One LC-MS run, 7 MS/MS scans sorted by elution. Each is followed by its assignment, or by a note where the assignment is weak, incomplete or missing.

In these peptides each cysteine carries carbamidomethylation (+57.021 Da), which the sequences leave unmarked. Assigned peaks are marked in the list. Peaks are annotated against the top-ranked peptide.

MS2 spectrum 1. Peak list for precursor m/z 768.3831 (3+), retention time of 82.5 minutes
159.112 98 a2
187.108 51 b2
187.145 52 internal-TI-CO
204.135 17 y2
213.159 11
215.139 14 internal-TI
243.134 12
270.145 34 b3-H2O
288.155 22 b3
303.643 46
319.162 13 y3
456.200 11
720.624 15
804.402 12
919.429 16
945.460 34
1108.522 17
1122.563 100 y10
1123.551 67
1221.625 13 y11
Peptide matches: {"SVTIGFDNTFVPMGFKDKN(deam)GK": 0.90}
Mods: deamidation on N19
Formula: C104H159N25O32S
Monoisotopic mass: 2302.1304 Da
Bond coverage: 6 of 20
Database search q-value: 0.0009

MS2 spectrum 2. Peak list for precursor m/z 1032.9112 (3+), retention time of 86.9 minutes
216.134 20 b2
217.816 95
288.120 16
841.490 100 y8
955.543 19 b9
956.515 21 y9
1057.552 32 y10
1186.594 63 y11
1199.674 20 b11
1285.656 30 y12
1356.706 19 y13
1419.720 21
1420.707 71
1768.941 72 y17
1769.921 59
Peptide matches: {"SKVLTAQNIMIKPLTTAVETDGPQVALTR isolated at M+1": 0.90}
Mods: none
Formula: C135H235N37O43S
Monoisotopic mass: 3094.7060 Da
Bond coverage: 10 of 28
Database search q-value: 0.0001

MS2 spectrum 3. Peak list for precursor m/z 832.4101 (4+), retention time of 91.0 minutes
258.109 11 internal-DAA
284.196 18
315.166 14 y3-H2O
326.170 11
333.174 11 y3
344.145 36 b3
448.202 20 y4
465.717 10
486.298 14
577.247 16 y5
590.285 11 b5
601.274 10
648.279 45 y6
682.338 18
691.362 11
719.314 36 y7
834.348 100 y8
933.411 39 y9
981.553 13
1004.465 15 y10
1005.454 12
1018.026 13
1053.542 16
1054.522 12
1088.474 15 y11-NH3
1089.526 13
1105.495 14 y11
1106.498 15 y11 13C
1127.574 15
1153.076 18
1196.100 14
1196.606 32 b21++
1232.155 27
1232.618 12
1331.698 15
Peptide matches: {"VDEVFLQVKPSLVYHCAAYTAVDAAEDEGK isolated at M+2": 0.90}
Mods: only the fixed ones
Formula: C148H226N36O49S
Monoisotopic mass: 3323.6020 Da
Bond coverage: 11 of 29
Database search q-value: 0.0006

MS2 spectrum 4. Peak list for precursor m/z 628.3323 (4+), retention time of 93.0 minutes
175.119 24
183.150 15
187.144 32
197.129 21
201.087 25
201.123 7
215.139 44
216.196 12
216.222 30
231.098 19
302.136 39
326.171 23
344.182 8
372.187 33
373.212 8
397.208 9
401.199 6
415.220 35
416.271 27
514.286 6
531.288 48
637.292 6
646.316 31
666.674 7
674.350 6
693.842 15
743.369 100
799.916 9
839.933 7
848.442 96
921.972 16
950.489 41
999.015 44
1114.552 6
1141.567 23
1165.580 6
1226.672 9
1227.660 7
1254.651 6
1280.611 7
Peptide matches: none found

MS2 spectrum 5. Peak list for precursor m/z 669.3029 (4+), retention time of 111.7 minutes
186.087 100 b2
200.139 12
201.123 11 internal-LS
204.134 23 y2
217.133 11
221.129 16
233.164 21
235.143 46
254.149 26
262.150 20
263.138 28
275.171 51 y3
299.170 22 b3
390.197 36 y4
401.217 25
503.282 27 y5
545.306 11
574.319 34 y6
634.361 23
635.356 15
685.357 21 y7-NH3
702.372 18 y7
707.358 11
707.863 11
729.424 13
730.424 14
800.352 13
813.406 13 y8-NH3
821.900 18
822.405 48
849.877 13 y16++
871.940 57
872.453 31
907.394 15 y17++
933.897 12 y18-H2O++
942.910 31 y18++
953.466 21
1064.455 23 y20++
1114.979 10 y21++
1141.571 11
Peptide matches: {"ANLFTGWADVDLSEEGTQQAIDAGK plus a calcium ion in place of two protons (+37.947 Da), site not determined": 0.90}

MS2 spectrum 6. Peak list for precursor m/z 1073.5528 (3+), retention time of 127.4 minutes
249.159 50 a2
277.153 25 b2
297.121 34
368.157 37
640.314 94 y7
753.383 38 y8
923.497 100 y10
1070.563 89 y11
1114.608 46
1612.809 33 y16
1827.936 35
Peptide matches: {"IYGTTEALSDLNLTIENGEIFGLIGHNGAGK isolated at M+1": 0.55}

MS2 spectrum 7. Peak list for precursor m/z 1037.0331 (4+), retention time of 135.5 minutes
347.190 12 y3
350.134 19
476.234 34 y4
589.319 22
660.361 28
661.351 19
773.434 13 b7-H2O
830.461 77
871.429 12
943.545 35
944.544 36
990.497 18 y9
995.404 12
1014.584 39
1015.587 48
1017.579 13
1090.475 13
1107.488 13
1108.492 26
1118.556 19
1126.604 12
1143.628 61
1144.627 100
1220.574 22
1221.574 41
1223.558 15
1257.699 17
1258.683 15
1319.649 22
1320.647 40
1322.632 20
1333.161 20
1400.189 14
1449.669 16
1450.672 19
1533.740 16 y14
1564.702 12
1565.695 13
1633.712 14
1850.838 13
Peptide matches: {"VGLVFQFPESQLFDETVLKDVAFGPQNFGISKEEAEK isolated at M+2": 0.55}

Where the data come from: Sample: Streptococcus mutans serotype C. The sample: material: cytoplasmic membrane; medium: Terleckyj defined medium; genotype: srtA deletion. Proteins were proteolysed with trypsin. Instrument | Q Exactive HF.